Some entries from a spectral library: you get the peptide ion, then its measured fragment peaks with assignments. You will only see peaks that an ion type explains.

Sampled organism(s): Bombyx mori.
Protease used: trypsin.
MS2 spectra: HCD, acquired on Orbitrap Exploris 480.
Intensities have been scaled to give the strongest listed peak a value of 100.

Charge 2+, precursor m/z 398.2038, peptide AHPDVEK
{84.044, 3.1%} imm E-H2O
{84.081, 14.1%} imm K-NH3
{102.055, 5.1%} imm E
{110.072, 23.7%} imm H
{129.103, 16.8%} y1-H2O
{130.087, 12.3%} y1-NH3
{147.113, 19.0%} y1
{181.109, 44.5%} a2
{185.092, 1.6%} int(PD-CO)
{187.108, 1.7%} int(DV-CO)
{201.125, 1.1%} int(VE-CO)
{209.104, 100.0%} b2
{213.088, 27.3%} int(PD)
{215.103, 1.6%} int(DV)
{229.118, 3.6%} int(VE)
{258.145, 9.2%} y2-H2O
{276.156, 11.9%} y2
{294.155, 2.0%} y5^2
{312.156, 22.2%} int(PDV)
{344.147, 1.7%} int(DVE)
{362.686, 11.5%} y6^2
{375.225, 17.6%} y3
{389.201, 1.1%} precursor-H2O^2
{421.184, 2.2%} b4
{441.198, 19.8%} int(PDVE)
{490.252, 7.1%} y4
{520.254, 2.6%} b5
{569.296, 4.0%} y5-H2O
{587.305, 76.1%} y5
{649.293, 2.1%} b6
Certainty: very strong, 99%

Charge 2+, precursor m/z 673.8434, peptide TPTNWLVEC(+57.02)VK
{147.113, 84.3%} y1
{159.092, 50.2%} imm W
{171.113, 98.2%} a2
{181.097, 11.5%} b2-H2O
{199.108, 74.2%} b2
{216.099, 24.2%} int(TN)
{246.182, 28.8%} y2
{282.147, 12.3%} b3-H2O
{295.143, 13.4%} int(PTN-H2O)
{300.155, 15.9%} b3
{301.129, 12.5%} int(NW)
{313.152, 27.9%} int(PTN)
{402.175, 14.7%} int(TNW)
{406.213, 51.6%} y3
{499.231, 14.5%} int(PTNW)
{517.245, 21.4%} y4-H2O
{535.256, 62.8%} y4
{572.287, 13.9%} a5
{600.276, 13.8%} b5
{614.810, 14.4%} y10-NH3^2
{623.319, 29.2%} y10^2
{634.325, 81.8%} y5
{664.841, 15.0%} precursor-H2O^2
{665.336, 16.0%} precursor-NH3^2
{747.409, 100.0%} y6
{933.488, 66.0%} y7
{1047.532, 57.0%} y8
{1148.580, 59.1%} y9
Certainty: very strong, 99%